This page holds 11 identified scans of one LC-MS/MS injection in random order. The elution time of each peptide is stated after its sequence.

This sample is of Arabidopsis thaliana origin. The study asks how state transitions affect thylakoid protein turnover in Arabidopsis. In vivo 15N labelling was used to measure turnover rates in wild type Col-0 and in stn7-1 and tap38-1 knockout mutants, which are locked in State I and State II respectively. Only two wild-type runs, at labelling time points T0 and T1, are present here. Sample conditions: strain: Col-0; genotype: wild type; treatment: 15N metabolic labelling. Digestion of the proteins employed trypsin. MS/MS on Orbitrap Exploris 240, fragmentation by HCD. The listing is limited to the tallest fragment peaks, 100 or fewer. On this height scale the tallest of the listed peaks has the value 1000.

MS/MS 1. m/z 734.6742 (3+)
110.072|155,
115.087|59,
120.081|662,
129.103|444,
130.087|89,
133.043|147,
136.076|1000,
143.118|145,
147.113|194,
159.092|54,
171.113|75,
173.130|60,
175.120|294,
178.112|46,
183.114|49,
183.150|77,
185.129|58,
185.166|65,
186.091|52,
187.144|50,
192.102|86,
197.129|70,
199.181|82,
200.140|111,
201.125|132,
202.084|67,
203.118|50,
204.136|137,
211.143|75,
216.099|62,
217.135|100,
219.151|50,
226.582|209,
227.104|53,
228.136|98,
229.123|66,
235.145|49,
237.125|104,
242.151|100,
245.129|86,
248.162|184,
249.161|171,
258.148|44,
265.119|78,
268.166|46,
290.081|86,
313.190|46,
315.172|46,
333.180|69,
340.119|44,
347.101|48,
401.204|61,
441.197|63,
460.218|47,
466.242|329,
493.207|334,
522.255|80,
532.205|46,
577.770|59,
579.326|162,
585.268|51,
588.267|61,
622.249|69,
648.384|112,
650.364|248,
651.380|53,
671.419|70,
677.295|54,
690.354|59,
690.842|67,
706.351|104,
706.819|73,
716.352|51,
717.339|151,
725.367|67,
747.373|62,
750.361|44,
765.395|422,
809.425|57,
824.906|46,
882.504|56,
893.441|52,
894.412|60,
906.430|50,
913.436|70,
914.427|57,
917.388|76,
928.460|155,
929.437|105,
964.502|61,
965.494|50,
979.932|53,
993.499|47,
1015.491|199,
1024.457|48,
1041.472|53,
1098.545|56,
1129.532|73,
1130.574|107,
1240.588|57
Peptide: YTKEPFFC[+57.0215]NSYDAIGAYR (confidence 99%)
Peak annotations:
136.076 imm(Y)
120.081 imm(F)
765.395 y7
466.242 y4
175.120 y1
650.364 y6
1015.491 y9
579.326 y5
928.460 y8
133.043 imm(C(cam))
237.125 a2
242.151 internal-AIG
522.255 b4
265.119 b2
1129.532 y10
747.373 y7-H2O
313.190 internal-AIGA
Retention time: 46.4 min

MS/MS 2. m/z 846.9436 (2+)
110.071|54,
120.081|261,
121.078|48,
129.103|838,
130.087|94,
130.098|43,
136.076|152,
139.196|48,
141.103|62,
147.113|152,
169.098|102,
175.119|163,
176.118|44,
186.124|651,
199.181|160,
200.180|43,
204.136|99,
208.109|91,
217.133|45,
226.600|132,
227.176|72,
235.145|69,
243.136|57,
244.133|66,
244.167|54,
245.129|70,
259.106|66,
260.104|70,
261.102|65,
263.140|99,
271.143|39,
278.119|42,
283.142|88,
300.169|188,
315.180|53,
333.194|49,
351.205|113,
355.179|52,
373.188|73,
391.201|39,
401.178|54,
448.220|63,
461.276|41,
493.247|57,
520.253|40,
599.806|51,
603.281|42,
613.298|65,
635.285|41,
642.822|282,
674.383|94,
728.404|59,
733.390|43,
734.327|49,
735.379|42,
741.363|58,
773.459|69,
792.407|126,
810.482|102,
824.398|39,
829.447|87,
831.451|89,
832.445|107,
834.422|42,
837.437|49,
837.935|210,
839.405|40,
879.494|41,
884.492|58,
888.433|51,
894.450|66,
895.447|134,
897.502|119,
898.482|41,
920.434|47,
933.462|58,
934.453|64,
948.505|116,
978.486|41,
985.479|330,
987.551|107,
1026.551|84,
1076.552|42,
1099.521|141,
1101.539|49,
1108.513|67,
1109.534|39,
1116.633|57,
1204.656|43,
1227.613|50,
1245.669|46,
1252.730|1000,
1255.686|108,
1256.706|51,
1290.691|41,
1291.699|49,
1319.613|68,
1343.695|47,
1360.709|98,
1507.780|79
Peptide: GKFDEETLVNVNSIK (confidence 99%)
Peak annotations:
129.103 y1-H2O
186.124 b2
120.081 imm(F)
837.935 p-H2O++
147.113 y1
169.098 b2-NH3
1360.709 y12
674.383 y6
130.087 y1-NH3
1507.780 y13
773.459 y7
448.220 b4
1116.633 y10
315.180 b3-H2O
333.194 b3
920.434 b8
1343.695 y12-NH3
1245.669 y11
461.276 y4
391.201 internal-KFD
Retention time: 39.2 min

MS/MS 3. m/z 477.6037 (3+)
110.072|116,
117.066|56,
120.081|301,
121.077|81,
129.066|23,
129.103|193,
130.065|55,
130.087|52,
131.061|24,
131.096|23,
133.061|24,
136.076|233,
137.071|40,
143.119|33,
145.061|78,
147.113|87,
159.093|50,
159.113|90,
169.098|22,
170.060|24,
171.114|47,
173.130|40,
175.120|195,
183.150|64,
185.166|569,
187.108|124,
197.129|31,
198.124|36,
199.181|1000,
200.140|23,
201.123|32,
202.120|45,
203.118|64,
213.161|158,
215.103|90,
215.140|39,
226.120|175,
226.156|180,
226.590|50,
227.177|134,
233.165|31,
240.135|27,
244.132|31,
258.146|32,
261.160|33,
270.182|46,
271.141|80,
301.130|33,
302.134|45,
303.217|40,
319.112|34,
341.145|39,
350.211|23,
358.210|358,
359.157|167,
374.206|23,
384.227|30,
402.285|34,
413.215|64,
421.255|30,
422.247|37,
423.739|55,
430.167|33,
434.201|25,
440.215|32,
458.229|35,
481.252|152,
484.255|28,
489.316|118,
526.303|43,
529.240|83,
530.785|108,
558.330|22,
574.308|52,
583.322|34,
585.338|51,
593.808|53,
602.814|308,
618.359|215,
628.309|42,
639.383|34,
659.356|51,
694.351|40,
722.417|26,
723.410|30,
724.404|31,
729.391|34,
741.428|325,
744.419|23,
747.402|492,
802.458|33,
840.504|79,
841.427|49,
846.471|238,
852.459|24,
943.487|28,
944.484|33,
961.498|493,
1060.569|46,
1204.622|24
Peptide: LIGSVDVEESVKR (confidence 99%)
Peak annotations:
199.181 a2
961.498 y8
747.402 y6
602.814 y11++
846.471 y7
618.359 y5
175.120 y1
226.120 internal-GSV-H2O
359.157 internal-GSVD
481.252 y8++
227.177 b2
187.108 internal-SV
489.316 y4
530.785 y9++
215.103 internal-VD
159.113 internal-SV-CO
145.061 internal-GS
117.066 internal-GS-CO
423.739 y7++
593.808 y11-H2O++
574.308 y10++
659.356 y12++
171.114 internal-IG
1060.569 y9
302.134 internal-SVD
303.217 y2
729.391 y6-H2O
402.285 y3
143.119 internal-IG-CO
944.484 y8-H2O M+1
258.146 internal-IGS
244.132 internal-GSV
943.487 y8-H2O
240.135 internal-IGS-H2O
1204.622 y11
374.206 y6++
169.098 internal-SV-H2O
Apparently also in the isolation window: IVGVNIPKN (2+), giving y1 133.061, b2 213.161, b3 270.182, y3 358.210, y5 585.338, y7 741.428
Retention time: 28.8 min

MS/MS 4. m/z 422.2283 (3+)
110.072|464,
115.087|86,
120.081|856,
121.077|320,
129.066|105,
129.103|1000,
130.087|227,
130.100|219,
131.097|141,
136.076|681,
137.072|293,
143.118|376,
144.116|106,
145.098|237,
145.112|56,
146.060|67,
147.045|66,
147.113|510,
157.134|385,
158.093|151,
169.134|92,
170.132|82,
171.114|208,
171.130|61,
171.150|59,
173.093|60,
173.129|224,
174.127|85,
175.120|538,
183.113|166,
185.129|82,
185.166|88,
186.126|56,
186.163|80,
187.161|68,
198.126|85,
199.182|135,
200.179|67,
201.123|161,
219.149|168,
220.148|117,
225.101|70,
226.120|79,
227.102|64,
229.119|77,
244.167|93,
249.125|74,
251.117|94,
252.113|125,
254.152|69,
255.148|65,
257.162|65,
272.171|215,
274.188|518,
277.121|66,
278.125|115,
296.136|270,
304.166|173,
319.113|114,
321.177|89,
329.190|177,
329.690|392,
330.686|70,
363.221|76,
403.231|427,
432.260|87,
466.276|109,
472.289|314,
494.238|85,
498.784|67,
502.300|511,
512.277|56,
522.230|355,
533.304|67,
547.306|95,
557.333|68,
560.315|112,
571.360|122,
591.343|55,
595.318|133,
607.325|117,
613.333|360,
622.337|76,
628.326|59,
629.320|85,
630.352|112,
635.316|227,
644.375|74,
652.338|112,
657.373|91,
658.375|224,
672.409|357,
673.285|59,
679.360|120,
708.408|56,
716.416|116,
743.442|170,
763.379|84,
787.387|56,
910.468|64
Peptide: ASHPELQVEVR (confidence 99%)
Peak annotations:
175.120 y1
274.188 y2
502.300 y4
110.072 imm(H)
403.231 y3
613.333 y5-NH3
522.230 b5
296.136 b3
635.316 b6
743.442 y6
158.093 y1-NH3
607.325 a6
278.125 b3-H2O
494.238 a5
763.379 b7
363.221 y6-H2O++
257.162 y2-NH3
Retention time: 22.7 min

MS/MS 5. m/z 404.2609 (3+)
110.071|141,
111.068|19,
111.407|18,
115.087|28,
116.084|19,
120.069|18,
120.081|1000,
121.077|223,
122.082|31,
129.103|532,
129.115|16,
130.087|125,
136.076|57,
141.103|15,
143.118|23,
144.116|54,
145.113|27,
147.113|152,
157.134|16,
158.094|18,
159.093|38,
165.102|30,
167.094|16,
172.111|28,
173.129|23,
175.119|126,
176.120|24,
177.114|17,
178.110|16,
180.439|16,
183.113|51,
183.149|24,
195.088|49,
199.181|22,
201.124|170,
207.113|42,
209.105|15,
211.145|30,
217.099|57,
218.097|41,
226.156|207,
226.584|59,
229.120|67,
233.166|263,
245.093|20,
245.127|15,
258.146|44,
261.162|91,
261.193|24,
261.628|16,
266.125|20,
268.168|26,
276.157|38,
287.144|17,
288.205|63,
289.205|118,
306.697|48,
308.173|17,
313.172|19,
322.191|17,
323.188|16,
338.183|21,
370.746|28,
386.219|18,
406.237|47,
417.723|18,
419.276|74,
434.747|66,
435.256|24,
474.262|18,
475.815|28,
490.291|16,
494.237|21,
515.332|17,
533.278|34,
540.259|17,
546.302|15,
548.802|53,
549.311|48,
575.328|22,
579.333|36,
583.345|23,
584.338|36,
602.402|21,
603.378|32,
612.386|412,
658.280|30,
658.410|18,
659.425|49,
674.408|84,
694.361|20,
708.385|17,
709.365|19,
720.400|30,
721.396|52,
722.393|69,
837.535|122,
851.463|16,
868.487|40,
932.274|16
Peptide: IFIPKPGLIGR (confidence 98%)
Peak annotations:
120.081 imm(F)
612.386 y6
233.166 a2
175.119 y1
837.535 y8
261.162 b2
419.276 y8++
306.697 y6++
370.746 y7++
475.815 y9++
268.168 internal-PGL
158.094 y1-NH3
515.332 y5
129.115 imm(R)
Retention time: 41.0 min

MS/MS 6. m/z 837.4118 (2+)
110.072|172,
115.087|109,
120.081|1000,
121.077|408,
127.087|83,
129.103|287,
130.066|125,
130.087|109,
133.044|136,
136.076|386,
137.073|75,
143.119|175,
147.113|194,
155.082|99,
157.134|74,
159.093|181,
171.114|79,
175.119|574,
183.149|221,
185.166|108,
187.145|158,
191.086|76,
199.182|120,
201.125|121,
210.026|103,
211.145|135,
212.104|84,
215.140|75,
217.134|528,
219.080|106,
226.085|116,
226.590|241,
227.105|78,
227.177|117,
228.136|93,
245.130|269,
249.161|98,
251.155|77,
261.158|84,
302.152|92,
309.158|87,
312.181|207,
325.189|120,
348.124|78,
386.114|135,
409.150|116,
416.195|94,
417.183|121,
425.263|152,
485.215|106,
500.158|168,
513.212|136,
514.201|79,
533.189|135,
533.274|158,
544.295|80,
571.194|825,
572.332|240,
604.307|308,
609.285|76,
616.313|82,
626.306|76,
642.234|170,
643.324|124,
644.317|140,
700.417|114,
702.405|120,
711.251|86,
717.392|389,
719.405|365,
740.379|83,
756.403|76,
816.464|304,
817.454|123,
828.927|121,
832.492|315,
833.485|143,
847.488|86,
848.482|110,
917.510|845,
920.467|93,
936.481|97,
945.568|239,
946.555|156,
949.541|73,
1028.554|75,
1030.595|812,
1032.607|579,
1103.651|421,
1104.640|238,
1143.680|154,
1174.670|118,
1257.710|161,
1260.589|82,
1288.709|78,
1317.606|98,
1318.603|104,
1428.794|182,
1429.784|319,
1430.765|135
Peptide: [-17.0265]-QNC[+57.0215]NAASLLFFLHR (confidence 99%)
Peak annotations:
120.081 imm(F)
571.194 b5
1032.607 y8
175.119 y1
1103.651 y9
719.405 y5
832.492 y6
572.332 y4
945.568 y7
312.181 y2
110.072 imm(H)
642.234 b6
500.158 b4
425.263 y3
133.044 imm(C(cam))
386.114 b3
1174.670 y10
226.085 b2
711.251 b7-H2O
1288.709 y11
Retention time: 76.2 min

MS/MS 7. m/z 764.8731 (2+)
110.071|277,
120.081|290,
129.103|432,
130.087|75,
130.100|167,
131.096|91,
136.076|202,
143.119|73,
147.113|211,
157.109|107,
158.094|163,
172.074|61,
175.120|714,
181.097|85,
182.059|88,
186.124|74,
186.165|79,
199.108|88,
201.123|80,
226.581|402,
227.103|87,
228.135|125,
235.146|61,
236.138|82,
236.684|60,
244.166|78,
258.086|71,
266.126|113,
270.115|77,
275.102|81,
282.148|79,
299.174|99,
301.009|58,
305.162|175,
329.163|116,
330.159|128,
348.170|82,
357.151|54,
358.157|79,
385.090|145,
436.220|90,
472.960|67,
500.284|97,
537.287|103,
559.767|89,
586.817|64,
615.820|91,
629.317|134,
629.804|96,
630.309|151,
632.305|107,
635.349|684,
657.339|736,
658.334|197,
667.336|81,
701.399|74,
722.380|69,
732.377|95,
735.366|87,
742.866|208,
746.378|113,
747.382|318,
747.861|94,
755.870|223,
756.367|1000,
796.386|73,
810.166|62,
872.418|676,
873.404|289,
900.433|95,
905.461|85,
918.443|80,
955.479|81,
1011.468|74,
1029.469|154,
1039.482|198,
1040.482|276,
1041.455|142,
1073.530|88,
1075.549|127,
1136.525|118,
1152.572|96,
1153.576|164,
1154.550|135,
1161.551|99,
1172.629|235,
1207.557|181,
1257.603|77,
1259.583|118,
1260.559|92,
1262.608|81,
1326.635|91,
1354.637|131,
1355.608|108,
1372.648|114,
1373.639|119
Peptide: RLTEEAGDYTAFR (confidence 99%)
Peak annotations:
756.367 p-NH3++
657.339 y5
175.120 y1
872.418 b8
120.081 imm(F)
755.870 p-H2O++
136.076 imm(Y)
1207.557 b11
305.162 y2-NH3
158.094 y1-NH3
1029.469 y9
629.317 b5
1354.637 b12
1259.583 y11
1136.525 b10
1372.648 y12
1355.608 y12-NH3
157.109 y1-H2O
500.284 b4
900.433 y8
1326.635 a12
559.767 b10-H2O++
1011.468 y9-H2O
Retention time: 27.8 min

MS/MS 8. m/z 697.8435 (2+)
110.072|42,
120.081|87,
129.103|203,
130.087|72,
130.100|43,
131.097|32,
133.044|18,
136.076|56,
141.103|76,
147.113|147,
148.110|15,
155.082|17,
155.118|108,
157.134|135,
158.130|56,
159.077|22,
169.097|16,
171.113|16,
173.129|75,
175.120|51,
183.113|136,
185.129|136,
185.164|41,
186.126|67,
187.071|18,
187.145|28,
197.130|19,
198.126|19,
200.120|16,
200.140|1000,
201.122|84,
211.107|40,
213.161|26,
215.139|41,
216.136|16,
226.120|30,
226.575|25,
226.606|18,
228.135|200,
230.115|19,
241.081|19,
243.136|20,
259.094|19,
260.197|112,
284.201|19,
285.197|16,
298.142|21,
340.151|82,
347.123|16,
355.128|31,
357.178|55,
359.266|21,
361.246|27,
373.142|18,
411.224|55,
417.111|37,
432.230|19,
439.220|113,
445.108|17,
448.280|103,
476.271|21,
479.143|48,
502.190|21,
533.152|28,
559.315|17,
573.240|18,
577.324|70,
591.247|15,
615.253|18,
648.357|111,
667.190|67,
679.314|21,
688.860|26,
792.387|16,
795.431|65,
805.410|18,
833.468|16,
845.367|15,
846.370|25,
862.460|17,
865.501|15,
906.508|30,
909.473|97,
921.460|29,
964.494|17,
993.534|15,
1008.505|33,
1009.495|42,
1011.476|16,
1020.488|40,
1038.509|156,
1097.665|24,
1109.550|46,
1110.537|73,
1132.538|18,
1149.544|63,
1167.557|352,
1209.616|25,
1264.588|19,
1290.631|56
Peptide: NIEENFAESTIK (confidence 99%)
Peak annotations:
200.140 a2
1167.557 y10
129.103 y1-H2O
228.135 b2
1038.509 y9
147.113 y1
260.197 y2
648.357 y6
448.280 y4
909.473 y8
120.081 imm(F)
340.151 b3-NH3
130.087 y1-NH3
577.324 y5
795.431 y7
1149.544 y10-H2O
357.178 b3
215.139 internal-TI
211.107 b2-NH3
187.145 internal-TI-CO
361.246 y3
243.136 internal-IE
259.094 internal-EE
241.081 internal-EE-H2O
197.130 internal-TI-H2O
559.315 y5-H2O
Retention time: 36.3 min

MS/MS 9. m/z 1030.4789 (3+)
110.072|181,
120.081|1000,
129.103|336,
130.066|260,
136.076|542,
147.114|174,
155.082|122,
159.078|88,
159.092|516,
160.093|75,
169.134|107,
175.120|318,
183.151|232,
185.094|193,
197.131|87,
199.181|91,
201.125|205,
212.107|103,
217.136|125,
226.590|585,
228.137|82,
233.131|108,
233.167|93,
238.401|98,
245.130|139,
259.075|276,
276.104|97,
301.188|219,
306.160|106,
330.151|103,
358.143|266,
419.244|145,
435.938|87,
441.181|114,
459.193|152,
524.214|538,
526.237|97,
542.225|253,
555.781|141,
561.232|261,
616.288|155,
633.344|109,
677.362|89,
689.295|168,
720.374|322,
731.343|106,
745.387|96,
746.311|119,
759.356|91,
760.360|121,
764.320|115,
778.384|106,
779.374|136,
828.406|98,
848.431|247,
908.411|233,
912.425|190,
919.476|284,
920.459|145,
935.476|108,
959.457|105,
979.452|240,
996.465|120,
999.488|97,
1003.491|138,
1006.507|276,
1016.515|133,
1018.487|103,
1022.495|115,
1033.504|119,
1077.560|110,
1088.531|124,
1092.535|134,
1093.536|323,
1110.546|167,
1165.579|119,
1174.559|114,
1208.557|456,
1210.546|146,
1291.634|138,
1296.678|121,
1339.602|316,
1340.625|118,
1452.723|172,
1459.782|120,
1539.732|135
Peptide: [-17.0265]-QM[+15.9949]VTTFGMSDIGPWSLMDSSAQSDVIMR (confidence 90%)
Peak annotations:
120.081 imm(F)
159.092 imm(W)
1208.557 y11
1093.536 y10
720.374 y6
175.120 y1
1339.602 y12
919.476 y8
1006.507 y9
259.075 b2
358.143 b3
542.225 b5-H2O
848.431 y7
689.295 b6-H2O
459.193 b4
419.244 y3
1539.732 y14
746.311 b7-H2O
764.320 b7
441.181 b4-H2O
633.344 y5
306.160 y2
330.151 a3
276.104 internal-GMS
160.093 imm(W) M+1
Retention time: 102.2 min

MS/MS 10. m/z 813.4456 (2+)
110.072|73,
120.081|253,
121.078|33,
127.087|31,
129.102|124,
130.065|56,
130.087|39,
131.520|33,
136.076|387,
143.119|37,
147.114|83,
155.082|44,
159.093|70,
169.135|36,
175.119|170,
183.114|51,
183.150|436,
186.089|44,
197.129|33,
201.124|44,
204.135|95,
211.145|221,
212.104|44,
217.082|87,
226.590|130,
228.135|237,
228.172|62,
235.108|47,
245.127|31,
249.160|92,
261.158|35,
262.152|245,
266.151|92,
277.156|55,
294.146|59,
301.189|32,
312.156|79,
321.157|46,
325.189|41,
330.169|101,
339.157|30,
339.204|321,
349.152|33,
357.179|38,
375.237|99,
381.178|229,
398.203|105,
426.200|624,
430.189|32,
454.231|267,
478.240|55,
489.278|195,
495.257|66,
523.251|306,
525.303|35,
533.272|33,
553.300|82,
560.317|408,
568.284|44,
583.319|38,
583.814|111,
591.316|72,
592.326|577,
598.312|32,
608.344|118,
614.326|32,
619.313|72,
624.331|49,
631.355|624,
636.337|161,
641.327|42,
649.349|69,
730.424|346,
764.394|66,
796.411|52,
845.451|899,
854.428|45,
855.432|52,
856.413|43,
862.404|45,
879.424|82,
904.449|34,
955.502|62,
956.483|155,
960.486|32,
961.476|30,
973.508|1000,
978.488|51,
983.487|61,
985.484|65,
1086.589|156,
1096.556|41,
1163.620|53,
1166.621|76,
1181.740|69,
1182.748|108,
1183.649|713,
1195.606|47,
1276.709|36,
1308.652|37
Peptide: QSLNPLQDVAANISR (confidence 90%)
Peak annotations:
973.508 y9
845.451 y8
1183.649 y11
426.200 b4-NH3
631.355 y6
592.326 y11++
183.150 internal-PL-CO
560.317 y5
730.424 y7
339.204 internal-PLQ
523.251 b5-NH3
454.231 internal-PLQD
262.152 y2
228.135 internal-LN
211.145 internal-PL
489.278 y4
175.119 y1
636.337 b6-NH3
1086.589 y10
956.483 y9-NH3
583.814 y11-NH3++
375.237 y3
553.300 internal-PLQDV
879.424 b8-NH3
312.156 b3-NH3
1166.621 y11-NH3
649.349 y12++
764.394 b7-NH3
955.502 y9-H2O
183.114 internal-SL-H2O
978.488 b9-NH3
186.089 internal-AN
212.104 internal-NP
201.124 internal-SL
325.189 internal-LNP
583.319 y11-H2O++
357.179 internal-LQD
301.189 a3
614.326 y6-NH3
245.127 y2-NH3
Retention time: 76.6 min

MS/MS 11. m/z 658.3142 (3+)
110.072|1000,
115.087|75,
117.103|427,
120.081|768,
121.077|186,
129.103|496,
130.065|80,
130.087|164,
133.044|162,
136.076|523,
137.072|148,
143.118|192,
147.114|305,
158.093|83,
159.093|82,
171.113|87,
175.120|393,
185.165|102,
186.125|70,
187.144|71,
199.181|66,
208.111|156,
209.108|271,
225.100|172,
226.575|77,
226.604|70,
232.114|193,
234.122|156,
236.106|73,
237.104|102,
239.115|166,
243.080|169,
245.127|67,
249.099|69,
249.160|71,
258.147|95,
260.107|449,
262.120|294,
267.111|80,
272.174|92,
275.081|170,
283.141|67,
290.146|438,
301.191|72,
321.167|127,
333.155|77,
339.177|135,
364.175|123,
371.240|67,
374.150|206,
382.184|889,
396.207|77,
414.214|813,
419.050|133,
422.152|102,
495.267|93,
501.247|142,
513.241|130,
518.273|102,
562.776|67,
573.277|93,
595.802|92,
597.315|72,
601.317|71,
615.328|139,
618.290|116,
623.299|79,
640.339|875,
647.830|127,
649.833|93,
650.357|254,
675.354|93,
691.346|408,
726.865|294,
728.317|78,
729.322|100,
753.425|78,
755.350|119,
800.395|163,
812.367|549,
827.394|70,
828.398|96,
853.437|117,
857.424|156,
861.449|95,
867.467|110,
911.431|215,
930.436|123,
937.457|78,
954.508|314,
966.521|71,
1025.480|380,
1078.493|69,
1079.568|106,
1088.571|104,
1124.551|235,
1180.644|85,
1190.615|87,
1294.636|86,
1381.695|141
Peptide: VC[+57.0215]NFASGLVNVGHNVDDR (confidence 99%)
Peak annotations:
110.072 imm(H)
120.081 imm(F)
812.367 y7
260.107 b2
290.146 y2
691.346 y13++
175.120 y1
1025.480 y9
726.865 y14++
1124.551 y10
911.431 y8
374.150 b3
232.114 a2
800.395 y15++
133.044 imm(C(cam))
857.424 y16++
1381.695 y13
513.241 y9++
647.830 y12++
755.350 y6
618.290 y5
422.152 internal-C[+57.0215]NF
258.147 internal-SGL
158.093 y1-NH3
333.155 internal-NFA
562.776 y10++
Apparently also in the isolation window: GGFVSNIPGDVPR (2+), giving b3 262.120, y2 272.174, y3 371.240, y6 640.339, y7 753.425, y8 867.467, y9 954.508
Retention time: 39.9 min